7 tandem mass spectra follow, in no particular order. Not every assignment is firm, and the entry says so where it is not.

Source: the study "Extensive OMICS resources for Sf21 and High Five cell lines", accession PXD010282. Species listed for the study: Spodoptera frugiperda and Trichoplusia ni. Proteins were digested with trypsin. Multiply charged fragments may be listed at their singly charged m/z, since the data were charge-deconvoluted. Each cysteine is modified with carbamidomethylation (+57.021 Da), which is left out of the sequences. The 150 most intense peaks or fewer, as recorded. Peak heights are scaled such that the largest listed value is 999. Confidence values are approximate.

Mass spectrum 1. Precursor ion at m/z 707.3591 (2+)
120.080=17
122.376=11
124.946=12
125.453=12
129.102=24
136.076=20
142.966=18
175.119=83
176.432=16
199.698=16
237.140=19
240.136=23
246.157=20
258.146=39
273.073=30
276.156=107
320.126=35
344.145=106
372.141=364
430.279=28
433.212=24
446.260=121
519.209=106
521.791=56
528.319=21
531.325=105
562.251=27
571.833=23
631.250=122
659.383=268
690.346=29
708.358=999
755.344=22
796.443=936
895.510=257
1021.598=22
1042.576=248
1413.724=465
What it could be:
1. [Formyl]-EDVFVHQTAIAR (prob. 90%)
Precursor error: -0.8 ppm; Cleavages seen: 9 of 11
Ion assignments: [(796.44, "y7"), (372.14, "b3"), (659.38, "y6"), (895.51, "y8"), (1042.58, "y9"), (519.21, "b4"), (344.15, "a3"), (531.33, "y5"), (175.12, "y1"), (521.79, "y9++"), (273.07, "b2"), (430.28, "y4"), (755.34, "b6"), (246.16, "y2"), (120.08, "Imm-F")]

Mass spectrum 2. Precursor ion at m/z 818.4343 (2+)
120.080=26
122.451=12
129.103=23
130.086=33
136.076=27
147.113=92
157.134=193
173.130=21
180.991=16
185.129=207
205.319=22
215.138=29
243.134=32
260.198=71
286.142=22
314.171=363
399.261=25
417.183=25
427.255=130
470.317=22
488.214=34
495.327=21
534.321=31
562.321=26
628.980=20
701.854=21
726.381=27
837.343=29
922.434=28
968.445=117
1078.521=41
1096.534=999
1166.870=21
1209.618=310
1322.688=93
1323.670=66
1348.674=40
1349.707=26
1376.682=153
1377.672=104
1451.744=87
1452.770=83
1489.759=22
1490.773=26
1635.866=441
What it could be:
1. AIEILPSLVCEEIK + a sodium ion in place of a proton (+21.982 Da) (site open) (prob. 40%)
Ion assignments: [(1096.53, "y9"), (1635.87, "p"), (314.17, "b3"), (1209.62, "y10"), (185.13, "b2"), (157.13, "a2"), (1376.68, "b12"), (427.26, "b4"), (1322.69, "y11"), (147.11, "y1"), (1451.74, "y12"), (260.20, "y2"), (1078.52, "y9-H2O"), (1348.67, "a12"), (130.09, "y1-NH3"), (243.13, "internal IE"), (215.14, "internal IE-CO"), (726.38, "y12++"), (1490.77, "b13 isotope"), (399.26, "a4"), (129.10, "y1-H2O"), (1489.76, "b13")]

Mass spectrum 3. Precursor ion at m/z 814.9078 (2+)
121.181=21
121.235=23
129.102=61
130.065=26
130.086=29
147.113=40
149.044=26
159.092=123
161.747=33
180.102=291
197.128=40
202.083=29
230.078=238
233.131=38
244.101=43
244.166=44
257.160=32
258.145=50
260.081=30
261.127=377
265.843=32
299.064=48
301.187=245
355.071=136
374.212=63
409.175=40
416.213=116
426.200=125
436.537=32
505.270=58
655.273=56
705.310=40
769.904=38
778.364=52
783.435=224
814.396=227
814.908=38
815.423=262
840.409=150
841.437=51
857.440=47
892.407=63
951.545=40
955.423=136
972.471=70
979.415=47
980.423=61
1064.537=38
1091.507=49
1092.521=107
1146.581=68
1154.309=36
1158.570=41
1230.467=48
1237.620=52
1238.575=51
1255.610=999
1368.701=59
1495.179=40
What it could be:
1. IM[Oxidation]LPWDQQGKN[Deamidated]GPK (prob. 99%)
Precursor error: -1.1 ppm; Cleavages seen: 9 of 13
Ion assignments: [(1255.61, "y11"), (261.13, "b2"), (301.19, "y3"), (840.41, "y8-NH3"), (159.09, "Imm-W"), (416.21, "y4"), (972.47, "y9"), (374.21, "b3"), (129.10, "y1-H2O"), (1368.70, "y12"), (1238.58, "y11-NH3"), (857.44, "y8"), (244.17, "y2"), (1158.57, "y10"), (147.11, "y1"), (197.13, "b2-CH4SO"), (814.91, "p++"), (233.13, "a2"), (130.09, "y1-NH3")]

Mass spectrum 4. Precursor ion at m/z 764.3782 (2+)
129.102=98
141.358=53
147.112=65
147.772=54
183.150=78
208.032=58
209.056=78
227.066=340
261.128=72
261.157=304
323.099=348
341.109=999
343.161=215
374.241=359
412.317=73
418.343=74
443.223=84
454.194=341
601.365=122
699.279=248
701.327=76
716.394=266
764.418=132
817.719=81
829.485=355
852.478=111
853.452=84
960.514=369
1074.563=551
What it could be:
1. EN[Ammonia-loss]NLNMLDNILNK (prob. 70%)
Ion assignments: [(341.11, "b3"), (1074.56, "y9"), (960.51, "y8"), (374.24, "y3"), (829.49, "y7"), (323.10, "b3-H2O"), (454.19, "b4"), (227.07, "b2"), (261.16, "y2"), (716.39, "y6"), (699.28, "b6"), (343.16, "internal LDN"), (601.37, "y5"), (129.10, "y1-H2O"), (209.06, "b2-H2O"), (147.11, "y1")]

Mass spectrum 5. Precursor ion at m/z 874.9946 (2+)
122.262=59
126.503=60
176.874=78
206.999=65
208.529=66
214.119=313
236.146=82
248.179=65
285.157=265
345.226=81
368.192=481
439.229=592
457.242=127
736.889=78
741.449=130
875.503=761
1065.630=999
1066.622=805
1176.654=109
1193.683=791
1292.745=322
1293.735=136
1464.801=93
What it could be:
1. [Carbamyl]-AVATAVQPLNPLWAVR (prob. 40%)
Ion assignments: [(1065.63, "y9"), (1193.68, "y10"), (439.23, "b5-H2O"), (368.19, "b4-H2O"), (1292.75, "y11"), (214.12, "b2"), (285.16, "b3"), (741.45, "y6"), (457.24, "b5"), (1176.65, "y10-NH3"), (345.23, "y3")]

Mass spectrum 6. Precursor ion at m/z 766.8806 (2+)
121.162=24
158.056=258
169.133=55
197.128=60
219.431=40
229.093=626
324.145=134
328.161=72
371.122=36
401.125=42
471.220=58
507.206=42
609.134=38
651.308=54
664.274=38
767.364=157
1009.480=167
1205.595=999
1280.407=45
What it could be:
1. [Carbamyl]-NAVPVAGMVDNFQK (prob. 40%)
Ion assignments: [(1205.60, "y11"), (229.09, "b2"), (158.06, "b1"), (1009.48, "y9"), (328.16, "b3"), (197.13, "internal VP"), (169.13, "internal VP-CO"), (651.31, "y5")]

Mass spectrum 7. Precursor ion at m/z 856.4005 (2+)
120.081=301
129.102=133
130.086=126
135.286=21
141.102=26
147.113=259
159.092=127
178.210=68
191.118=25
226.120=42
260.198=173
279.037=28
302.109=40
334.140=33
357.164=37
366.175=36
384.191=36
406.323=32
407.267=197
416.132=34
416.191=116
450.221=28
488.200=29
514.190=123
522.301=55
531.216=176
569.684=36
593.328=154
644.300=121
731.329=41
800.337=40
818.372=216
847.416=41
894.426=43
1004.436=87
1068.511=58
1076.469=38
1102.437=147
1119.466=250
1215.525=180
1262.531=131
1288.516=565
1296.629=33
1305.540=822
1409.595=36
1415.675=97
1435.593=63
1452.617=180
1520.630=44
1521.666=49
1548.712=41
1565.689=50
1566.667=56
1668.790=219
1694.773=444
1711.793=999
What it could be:
1. [Carbamyl]-RTDDISSWDADFLK (prob. 75%)
Ion assignments: [(1711.79, "p"), (1305.54, "b11"), (1288.52, "b11-NH3"), (120.08, "Imm-F"), (147.11, "y1"), (1119.47, "b9"), (818.37, "b7"), (407.27, "y3"), (1452.62, "b12"), (531.22, "b4"), (260.20, "y2"), (593.33, "y5"), (1102.44, "b9-NH3"), (129.10, "y1-H2O"), (159.09, "Imm-W"), (130.09, "y1-NH3"), (514.19, "b4-NH3"), (644.30, "b5"), (416.19, "b3"), (1004.44, "b8"), (1435.59, "b12-NH3"), (1068.51, "y9"), (522.30, "y4"), (1565.69, "b13"), (894.43, "y7"), (731.33, "b6"), (800.34, "b7-H2O"), (334.14, "internal ADF"), (1296.63, "y11")]